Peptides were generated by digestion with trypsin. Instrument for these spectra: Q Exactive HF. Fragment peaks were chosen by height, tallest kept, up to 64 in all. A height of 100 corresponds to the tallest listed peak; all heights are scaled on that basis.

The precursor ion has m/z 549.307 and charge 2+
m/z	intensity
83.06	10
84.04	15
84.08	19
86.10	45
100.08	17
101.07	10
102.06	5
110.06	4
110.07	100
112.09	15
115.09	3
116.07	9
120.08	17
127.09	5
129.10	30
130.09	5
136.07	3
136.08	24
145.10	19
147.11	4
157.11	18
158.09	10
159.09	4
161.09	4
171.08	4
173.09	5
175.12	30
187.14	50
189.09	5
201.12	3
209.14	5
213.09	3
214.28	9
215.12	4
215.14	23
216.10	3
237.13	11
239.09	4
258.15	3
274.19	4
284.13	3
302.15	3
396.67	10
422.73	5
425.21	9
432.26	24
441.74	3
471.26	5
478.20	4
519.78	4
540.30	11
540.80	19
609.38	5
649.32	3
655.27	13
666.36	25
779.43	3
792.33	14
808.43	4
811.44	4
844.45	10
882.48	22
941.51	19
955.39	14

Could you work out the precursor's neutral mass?
1096.599 Da [(m/z − 1.00728) × 2].

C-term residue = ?
Residue: arginine (R).

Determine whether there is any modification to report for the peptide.
No, nothing to report.

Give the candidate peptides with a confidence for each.
RPPSLDISGR
Confidence: 0.98

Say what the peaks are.
86.10 imm(L/I), 112.09 imm(R-NH3), 157.11 y1-H2O, 158.09 y1-NH3, 175.12 y1, 215.12 y2-NH3, 237.13 b2-NH3, 258.15 ISG internal, 302.15 y3-NH3, 422.73 y8^2+, 432.26 y4, 471.26 y9^2+, 540.30 precursor-H2O^2+, 540.80 precursor-NH3^2+, 666.36 b6, 779.43 b7, 844.45 y8, 941.51 y9

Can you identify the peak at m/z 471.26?
m/z 471.26: y9^2+, the last 9 residues (PPSLDISGR), charge 2+.

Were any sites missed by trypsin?
None were missed.

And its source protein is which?
Vitellinogen open beta-sheet domain-containing protein (DPMN_057006, A0A9D4CUS9), residues 39 to 48.